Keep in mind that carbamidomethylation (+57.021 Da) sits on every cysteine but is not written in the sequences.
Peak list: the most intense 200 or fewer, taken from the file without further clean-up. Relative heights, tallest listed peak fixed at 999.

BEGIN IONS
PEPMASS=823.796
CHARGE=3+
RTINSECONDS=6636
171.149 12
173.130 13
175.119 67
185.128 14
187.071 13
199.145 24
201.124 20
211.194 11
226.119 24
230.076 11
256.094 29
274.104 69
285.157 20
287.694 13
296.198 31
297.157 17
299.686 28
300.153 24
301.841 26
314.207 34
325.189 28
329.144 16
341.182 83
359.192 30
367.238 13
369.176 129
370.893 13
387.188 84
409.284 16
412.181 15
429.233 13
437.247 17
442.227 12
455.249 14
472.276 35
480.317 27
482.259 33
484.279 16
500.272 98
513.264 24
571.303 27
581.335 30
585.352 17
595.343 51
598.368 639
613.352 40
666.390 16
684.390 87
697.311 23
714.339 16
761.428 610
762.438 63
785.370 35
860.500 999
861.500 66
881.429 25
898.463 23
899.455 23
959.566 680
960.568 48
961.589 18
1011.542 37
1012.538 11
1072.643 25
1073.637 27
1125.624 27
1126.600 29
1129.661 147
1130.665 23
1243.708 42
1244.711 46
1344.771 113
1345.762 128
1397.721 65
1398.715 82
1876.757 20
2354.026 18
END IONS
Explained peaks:
y(7)	860.500
y(8)	959.566
y(5)	598.368
y(6)	761.428
y(10)	1129.661
b(4)-H2O	369.176
y(12)	1344.771
b(5)	500.272
b(7)	684.390
b(4)	387.188
b(14) 13C	1398.715
b(3)	274.104
y(1)	175.119
y(7) 13C	861.500
b(14)	1397.721
y(6) 13C	762.438
b(6)-H2O	595.343
y(8) 13C	960.568
y(11) 13C	1244.711
y(11)	1243.708
b(6)	613.352
a(5)	472.276
SIL internal	314.207
b(5)-H2O	482.259
SIL-H2O internal	296.198
y(5)-NH3	581.335
a(4)	359.192
b(3)-H2O	256.094
y(5)++	299.686
PQV internal	325.189
b(11)	1125.624
y(9)	1072.643
VV internal	199.145
ALD internal	300.153
PQ internal	226.119
y(10) 13C	1130.665
SI internal	201.124
NGL internal	285.157
DNV internal	329.144
b(7)-H2O	666.390
LA internal	185.128
b(2)	187.071
SI-CO internal	173.130
DSIL internal	429.233
VV-CO internal	171.149
LDNV internal	442.227
DN internal	230.076
Putative IDs:
1. ADSILLALDNVTNGLVVYPQVVR (99%)
Modified residues: none; Elemental formula: C111H185N29O34; Intensity explained: 86%; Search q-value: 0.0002; Residues whose order the peaks leave open: A1-D2, L8-V11, P19-V22

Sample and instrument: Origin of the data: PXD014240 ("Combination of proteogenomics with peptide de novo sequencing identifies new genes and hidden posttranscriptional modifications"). Taxonomy: Sordaria macrospora. Sample conditions: strain: R19027 (wild type); genotype: wild type; genome: PRJNA391581; material: mycelium; time: 7 days; medium: BMM liquid medium; method: trypsin digestion, pH 8. The digest was prepared with trypsin.